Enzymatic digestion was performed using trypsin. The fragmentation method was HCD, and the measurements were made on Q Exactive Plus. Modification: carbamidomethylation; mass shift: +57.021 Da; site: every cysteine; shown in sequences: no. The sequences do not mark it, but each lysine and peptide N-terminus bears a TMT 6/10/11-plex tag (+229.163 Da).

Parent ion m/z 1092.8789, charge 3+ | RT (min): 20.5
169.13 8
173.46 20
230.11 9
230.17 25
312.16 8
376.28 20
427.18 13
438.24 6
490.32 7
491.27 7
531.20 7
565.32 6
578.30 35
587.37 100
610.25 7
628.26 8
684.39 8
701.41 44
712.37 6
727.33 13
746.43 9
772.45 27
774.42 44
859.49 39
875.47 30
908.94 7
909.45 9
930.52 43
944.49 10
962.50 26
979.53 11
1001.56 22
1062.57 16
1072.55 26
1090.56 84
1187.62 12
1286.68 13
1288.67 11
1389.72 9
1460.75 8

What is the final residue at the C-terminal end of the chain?
Lysine, i.e. K.

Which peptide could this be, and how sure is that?
SSSSPVTSQPVDDSNVATTDAAASANPNK
P(correct): 99%

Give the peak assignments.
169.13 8 unassigned
173.46 20 unassigned
230.11 9 AAS internal
230.17 25 whole tag
312.16 8 PVD internal
376.28 20 y1+
427.18 13 PVDD internal
438.24 6 unassigned
490.32 7 y2+
491.27 7 b3+
531.20 7 unassigned
565.32 6 unassigned
578.30 35 b4+
587.37 100 y3+
610.25 7 unassigned
628.26 8 PVDDSN internal
684.39 8 y4-NH3+
701.41 44 y4+
712.37 6 unassigned
727.33 13 unassigned
746.43 9 a6+
772.45 27 y5+
774.42 44 b6+
859.49 39 y6+
875.47 30 b7+
908.94 7 unassigned
909.45 9 unassigned
930.52 43 y7+
944.49 10 b8-H2O+
962.50 26 b8+
979.53 11 unassigned
1001.56 22 y8+
1062.57 16 a9+
1072.55 26 b9-H2O+
1090.56 84 b9+
1187.62 12 unassigned
1286.68 13 b11+
1288.67 11 y11+
1389.72 9 y12+
1460.75 8 y13+

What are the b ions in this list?
b3, b4, b6, b7, b8, b9 and b11.

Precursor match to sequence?
-0.3 ppm, based on a calculated m/z of 1092.8792.

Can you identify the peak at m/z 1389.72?
The peak at m/z 1389.72 is y12+: the last 12 residues (TTDAAASANPNK), charge 1+.

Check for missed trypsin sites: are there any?
None present.